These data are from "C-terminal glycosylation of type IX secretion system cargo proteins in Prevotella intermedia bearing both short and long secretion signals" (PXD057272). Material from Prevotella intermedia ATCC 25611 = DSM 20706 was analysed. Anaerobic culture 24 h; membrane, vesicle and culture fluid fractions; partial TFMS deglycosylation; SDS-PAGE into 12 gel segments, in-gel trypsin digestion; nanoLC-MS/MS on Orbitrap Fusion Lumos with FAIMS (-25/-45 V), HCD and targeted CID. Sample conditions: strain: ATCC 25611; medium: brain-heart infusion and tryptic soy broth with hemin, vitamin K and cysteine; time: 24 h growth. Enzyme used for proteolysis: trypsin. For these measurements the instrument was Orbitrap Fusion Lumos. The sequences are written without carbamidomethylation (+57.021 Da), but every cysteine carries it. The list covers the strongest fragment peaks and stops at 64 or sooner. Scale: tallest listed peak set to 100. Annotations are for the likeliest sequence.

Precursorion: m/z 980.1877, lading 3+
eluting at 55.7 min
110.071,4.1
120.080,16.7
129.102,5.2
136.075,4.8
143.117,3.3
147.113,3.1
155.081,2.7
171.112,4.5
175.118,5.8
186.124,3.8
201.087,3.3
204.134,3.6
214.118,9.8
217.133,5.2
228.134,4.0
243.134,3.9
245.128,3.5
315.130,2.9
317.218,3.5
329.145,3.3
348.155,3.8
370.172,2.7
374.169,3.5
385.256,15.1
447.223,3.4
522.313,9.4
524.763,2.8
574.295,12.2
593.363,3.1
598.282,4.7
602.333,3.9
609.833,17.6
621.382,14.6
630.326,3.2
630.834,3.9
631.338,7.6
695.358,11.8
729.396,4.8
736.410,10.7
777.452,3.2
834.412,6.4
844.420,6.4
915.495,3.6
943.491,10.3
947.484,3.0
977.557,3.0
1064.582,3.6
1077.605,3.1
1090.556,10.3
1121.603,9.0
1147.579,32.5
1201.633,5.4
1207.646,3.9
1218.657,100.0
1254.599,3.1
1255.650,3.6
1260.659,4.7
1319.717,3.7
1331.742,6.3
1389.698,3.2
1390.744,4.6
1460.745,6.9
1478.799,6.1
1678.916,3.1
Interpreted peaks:
mz,ion
175.118,y1 +R
385.256,y3 +PI
522.313,y4 +H
621.382,y5 +V
736.410,y6 +D
977.557,y8 +QI
1064.582,y9 +S
1121.603,y10 +G
1218.657,y11 +P
609.833,y11 2+
1331.742,y12 +L
1478.799,y13 +F
630.326,b6
729.396,b7 +V
844.420,b8 +D
943.491,b9 +V
1090.556,b10 +F
1147.579,b11 +G
574.295,b11 2+
1260.659,b12 +I
630.834,b12 2+
1389.698,b13 +E
695.358,b13 2+
1460.745,b14 +A
1201.633,y11-NH3
602.333,a6
915.495,a9
143.117,internal GI-CO
155.081,internal PG
171.112,internal GI
186.124,internal KG
201.087,internal EA
243.134,internal IE
348.155,internal EAF
370.172,internal PGSQ
447.223,internal FGIE
598.282,internal PGSQID
110.071,Imm-H
120.080,Imm-F
Potential peptides:
1. (+26)-TKGGM(ox)IVDVFGIEAFLPGSQIDVHPIR 75%
2. something else 25%
Measured neutral mass: 2937.541 Da